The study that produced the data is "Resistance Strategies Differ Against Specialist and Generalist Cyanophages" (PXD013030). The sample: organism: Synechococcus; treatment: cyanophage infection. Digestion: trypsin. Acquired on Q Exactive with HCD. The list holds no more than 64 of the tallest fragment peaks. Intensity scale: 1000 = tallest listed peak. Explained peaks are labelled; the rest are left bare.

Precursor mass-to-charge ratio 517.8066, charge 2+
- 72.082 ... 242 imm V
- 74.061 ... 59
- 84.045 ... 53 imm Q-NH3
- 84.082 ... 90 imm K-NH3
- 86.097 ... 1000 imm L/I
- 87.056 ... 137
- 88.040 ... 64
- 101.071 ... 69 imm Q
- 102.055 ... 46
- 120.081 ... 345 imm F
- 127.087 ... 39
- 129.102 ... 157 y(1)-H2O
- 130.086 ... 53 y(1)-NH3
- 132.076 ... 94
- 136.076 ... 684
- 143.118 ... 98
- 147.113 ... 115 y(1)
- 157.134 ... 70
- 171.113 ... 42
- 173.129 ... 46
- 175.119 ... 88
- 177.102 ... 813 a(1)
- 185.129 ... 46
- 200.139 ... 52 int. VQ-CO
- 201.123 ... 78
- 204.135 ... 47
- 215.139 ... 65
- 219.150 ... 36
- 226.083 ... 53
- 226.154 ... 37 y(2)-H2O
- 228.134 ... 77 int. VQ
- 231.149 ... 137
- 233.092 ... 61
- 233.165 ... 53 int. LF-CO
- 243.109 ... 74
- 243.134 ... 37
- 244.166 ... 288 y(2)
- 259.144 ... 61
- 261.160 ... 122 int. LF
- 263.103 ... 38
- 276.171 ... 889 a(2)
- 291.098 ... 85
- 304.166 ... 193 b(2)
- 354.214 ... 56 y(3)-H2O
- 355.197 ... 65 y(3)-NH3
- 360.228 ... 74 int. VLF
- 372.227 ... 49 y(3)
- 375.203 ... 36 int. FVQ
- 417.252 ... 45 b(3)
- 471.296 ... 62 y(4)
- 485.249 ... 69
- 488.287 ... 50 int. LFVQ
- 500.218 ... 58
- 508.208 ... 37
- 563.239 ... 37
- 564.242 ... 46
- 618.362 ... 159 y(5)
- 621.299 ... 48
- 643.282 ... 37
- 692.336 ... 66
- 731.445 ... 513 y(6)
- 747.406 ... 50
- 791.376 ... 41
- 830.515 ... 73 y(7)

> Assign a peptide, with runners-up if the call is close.
[Carbamidomethyl]-FVLFVQPK - 0.85; else another sequence or form - 0.15